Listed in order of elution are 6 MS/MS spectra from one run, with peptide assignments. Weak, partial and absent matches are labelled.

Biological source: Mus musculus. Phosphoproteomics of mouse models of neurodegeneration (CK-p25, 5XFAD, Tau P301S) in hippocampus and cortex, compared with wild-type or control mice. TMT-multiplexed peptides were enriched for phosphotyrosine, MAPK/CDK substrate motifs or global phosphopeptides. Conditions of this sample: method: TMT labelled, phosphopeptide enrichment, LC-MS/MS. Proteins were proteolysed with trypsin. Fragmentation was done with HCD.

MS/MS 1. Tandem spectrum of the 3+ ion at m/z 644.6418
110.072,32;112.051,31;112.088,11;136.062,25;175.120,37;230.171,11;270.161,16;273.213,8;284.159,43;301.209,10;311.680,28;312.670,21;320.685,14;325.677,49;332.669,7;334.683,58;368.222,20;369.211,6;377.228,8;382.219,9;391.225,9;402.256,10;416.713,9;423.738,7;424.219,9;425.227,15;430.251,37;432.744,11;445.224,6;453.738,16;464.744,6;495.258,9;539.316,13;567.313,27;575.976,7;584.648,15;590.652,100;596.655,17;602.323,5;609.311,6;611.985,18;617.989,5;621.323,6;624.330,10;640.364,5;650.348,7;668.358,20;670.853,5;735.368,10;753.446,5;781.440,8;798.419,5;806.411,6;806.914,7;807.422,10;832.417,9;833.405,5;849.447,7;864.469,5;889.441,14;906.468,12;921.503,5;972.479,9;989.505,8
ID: [+229.1629]-AEHTLM[+15.9949]GPGGS[+79.9663]THRR [weak, 60%] or [+229.1629]-AEHTLM[+15.9949]GPGGST[+79.9663]HRR [weak, 40%]
These differ only in where the modification sits.
From protein: ARF GTPase-activating protein GIT1 (Git1, Q68FF6)
Annotation under the best match:
110.072	immonium H
112.088	immonium R-NH3
175.120	y1
230.171	whole tag
273.213	a1
284.159	b3++
301.209	b1
325.677	b4-H2O++
334.683	b4++
382.219	b5-H2O++
391.225	b5++
402.256	a2
425.227	y8-H3PO4++
430.251	b2
453.738	y9-H3PO4++
464.744	b6++
539.316	a3
567.313	b3
611.985	parent-H3PO4+++
640.364	a4
650.348	b4-H2O
668.358	b4
753.446	a5
781.440	b5
849.447	y8-H3PO4
906.468	y9-H3PO4
921.503	b7-CH4SO

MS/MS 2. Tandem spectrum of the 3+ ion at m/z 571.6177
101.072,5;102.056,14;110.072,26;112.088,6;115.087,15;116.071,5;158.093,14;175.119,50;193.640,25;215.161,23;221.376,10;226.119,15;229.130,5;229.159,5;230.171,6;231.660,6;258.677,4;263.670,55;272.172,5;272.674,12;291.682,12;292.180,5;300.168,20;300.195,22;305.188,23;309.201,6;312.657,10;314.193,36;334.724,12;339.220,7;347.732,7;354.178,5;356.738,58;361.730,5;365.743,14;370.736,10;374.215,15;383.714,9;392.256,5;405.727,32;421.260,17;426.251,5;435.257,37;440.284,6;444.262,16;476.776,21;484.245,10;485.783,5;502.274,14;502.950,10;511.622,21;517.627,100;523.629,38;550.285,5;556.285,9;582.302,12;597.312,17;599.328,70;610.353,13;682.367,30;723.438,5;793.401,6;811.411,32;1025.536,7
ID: [+229.1629]-RAS[+79.9663]TIEM[+15.9949]PQQAR [strong, 90%] or [+229.1629]-RAST[+79.9663]IEM[+15.9949]PQQAR [very weak, 10%]
These differ only in where the modification sits.
Monoisotopic mass: 1711.8280 Da
From protein: Phospholamban (Pln, P61014)
Stretches of unproven order: T4-E6, Q10-A11
Annotation under the best match:
101.072	immonium Q
102.056	immonium E
112.088	immonium R-NH3
158.093	y1-NH3
175.119	y1
193.640	b1++
229.130	y2-NH3
229.159	b2++
230.171	whole tag
263.670	b3-H3PO4++
300.168	y5++
312.657	b3++
314.193	b4-H3PO4++
354.178	b4-H2O++
370.736	b5-H3PO4++
374.215	y3
435.257	b6-H3PO4++
440.284	b2-NH3
484.245	b6++
502.274	y4
550.285	parent-CH4SO+++
582.302	y5-NH3
599.328	y5
682.367	y6-CH4SO
811.411	y7-CH4SO
1025.536	y9-CH4SO

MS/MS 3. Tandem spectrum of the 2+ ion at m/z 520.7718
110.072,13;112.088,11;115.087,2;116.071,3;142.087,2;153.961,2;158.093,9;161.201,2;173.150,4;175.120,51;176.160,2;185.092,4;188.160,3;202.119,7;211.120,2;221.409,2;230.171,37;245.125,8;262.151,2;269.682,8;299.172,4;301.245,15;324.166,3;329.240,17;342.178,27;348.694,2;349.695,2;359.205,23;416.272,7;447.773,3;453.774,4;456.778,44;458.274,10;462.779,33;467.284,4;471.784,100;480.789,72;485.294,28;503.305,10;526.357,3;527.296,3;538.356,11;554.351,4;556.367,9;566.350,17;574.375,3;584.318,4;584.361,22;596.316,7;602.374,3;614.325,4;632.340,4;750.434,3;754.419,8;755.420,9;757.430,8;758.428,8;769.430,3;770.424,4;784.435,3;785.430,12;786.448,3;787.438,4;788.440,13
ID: [+229.1629]-VSS[+79.9663]VPSR [very strong, 98%]
Monoisotopic mass: 1039.5266 Da
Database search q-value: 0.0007
From protein: Plakophilin-4 (Pkp4, Q68FH0)
Stretches of unproven order: none
Annotation:
112.088	immonium R-NH3
158.093	y1-NH3
175.120	y1
185.092	internal PS
230.171	whole tag
245.125	y2-NH3
262.151	y2
301.245	a1
329.240	b1
342.178	y3-NH3
359.205	y3
416.272	b2
458.274	y4
471.784	parent-H3PO4++
485.294	b3-H3PO4
527.296	y5-H3PO4
584.361	b4-H3PO4
614.325	y6-H3PO4

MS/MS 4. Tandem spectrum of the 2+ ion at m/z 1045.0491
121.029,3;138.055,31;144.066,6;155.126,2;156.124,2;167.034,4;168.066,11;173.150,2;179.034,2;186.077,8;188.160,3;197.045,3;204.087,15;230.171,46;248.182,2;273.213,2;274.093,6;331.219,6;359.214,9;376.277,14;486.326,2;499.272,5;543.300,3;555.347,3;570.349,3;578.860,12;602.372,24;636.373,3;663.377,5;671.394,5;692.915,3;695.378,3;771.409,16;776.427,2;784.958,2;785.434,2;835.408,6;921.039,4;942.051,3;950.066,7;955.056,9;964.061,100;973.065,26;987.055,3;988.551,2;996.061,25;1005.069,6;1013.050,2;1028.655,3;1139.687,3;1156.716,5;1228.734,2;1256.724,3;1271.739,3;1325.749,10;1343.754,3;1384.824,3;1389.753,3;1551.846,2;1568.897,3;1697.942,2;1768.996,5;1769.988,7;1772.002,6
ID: [+229.1629]-EM[+15.9949]TLDQK[+229.1629]S[+79.9663]PEK[+229.1629] [very strong, 99%]
Monoisotopic mass: 2088.0783 Da
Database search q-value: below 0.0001
From protein: Microtubule-associated protein 1A (Map1a, Q9QYR6)
Stretches of unproven order: M2-D5, Q6-S8, P9-E10
Annotation:
230.171	whole tag
331.219	a1
359.214	b1
376.277	y1
543.300	b3-CH4SO
578.860	y6-H3PO4++
602.372	y3
636.373	y7-H3PO4++
671.394	y4-H3PO4
692.915	y8-H3PO4++
695.378	b8-H3PO4++
771.409	b5-CH4SO
835.408	b5
996.061	parent-H3PO4++
1013.050	parent-CH4SO++
1028.655	y5-H3PO4
1156.716	y6-H3PO4
1256.724	b7-CH4SO
1271.739	y7-H3PO4
1384.824	y8-H3PO4
1389.753	b8-H3PO4

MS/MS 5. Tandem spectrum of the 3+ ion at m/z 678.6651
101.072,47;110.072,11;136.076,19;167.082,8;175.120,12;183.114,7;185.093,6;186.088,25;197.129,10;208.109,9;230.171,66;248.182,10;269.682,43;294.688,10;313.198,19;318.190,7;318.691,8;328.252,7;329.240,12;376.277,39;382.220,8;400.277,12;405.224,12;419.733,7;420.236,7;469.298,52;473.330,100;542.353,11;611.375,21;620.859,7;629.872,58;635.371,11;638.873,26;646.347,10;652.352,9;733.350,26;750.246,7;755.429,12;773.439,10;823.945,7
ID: [+229.1629]-VAS[+79.9663]PSQGQVGSSS[+79.9663]PK[+229.1629] [moderate, 70%] or [+229.1629]-VAS[+79.9663]PSQGQVGS[+79.9663]SSPK[+229.1629] [very weak, 15%] or [+229.1629]-VAS[+79.9663]PSQGQVGSS[+79.9663]SPK[+229.1629] [very weak, 5%]
These differ only in where the modification sits.
From protein: Plakophilin-4 (Pkp4, Q68FH0)
Annotation under the best match:
101.072	immonium Q
230.171	whole tag
329.240	b1
376.277	y1
400.277	b2
469.298	b3-H3PO4
473.330	y2
542.353	y3-H3PO4
733.350	b5-H2O
773.439	y6-H3PO4

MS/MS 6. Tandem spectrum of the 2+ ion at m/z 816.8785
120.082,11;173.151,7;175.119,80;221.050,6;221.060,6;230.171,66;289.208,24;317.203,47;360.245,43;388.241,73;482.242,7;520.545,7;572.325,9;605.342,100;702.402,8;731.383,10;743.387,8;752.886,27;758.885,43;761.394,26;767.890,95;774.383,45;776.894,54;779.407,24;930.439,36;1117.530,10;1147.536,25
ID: [+229.1629]-SAPSSDSS[+79.9663]PSFVR [strong, 90%] or [+229.1629]-SAPSSDS[+79.9663]SPSFVR [very weak, 10%]
These differ only in where the modification sits.
Monoisotopic mass: 1631.7395 Da
From protein: Sterile alpha motif domain-containing protein 14 (Samd14, Q8K070)
Stretches of unproven order: P3-S4, S5-D6, S7-S8, P9-V12
Annotation under the best match:
120.082	immonium F
175.119	y1
230.171	whole tag
289.208	a1
317.203	b1
360.245	a2
388.241	b2
572.325	b4
605.342	y5
761.394	y7-H3PO4
767.890	parent-H3PO4++
774.383	b6
930.439	b8-H3PO4
1147.536	y11-H3PO4